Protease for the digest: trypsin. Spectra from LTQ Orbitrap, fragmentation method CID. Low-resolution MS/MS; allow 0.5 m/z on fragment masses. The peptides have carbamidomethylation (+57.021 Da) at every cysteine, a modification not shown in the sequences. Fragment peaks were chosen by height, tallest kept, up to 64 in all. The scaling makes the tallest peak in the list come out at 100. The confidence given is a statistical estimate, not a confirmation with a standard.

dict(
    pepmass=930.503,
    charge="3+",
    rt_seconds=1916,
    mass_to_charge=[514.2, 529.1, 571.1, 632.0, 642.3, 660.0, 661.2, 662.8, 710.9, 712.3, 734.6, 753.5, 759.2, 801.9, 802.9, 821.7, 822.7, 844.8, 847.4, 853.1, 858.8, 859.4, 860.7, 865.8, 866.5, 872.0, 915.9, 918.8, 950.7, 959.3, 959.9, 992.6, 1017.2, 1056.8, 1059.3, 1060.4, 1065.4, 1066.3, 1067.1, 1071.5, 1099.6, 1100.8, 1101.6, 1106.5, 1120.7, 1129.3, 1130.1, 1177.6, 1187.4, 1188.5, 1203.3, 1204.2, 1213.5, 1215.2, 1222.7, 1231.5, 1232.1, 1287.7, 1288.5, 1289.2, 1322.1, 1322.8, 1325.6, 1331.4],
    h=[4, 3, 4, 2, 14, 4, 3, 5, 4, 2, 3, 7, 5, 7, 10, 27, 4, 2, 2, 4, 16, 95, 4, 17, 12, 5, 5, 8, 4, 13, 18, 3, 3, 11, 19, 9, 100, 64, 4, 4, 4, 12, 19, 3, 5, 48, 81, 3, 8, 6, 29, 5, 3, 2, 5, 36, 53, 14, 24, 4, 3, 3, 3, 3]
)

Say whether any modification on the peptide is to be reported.
None to report.

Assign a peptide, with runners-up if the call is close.
TIIGFGAPDAGTHKVHGAPLGAEGVAFAK, 99%

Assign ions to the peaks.
b5-H2O 514.2; b7-H2O 642.3; b7 660.0; y14++ 662.8; y15++ 712.3; b16++ 801.9; y17++ 844.8; y27+++ 859.4; b18++ 865.8; y20++ 959.9; y22-H2O++ or y22-NH3++ 1056.8; y11 1059.3; y11 iso1 1060.4; y22++ 1065.4; b23++ 1099.6; y23++ 1100.8; y24++ 1129.3; b25++ 1177.6; y13 1187.4; y13 iso1 1188.5; y25++ 1203.3; y26++ 1232.1; y27++ 1288.5; b28++ 1322.1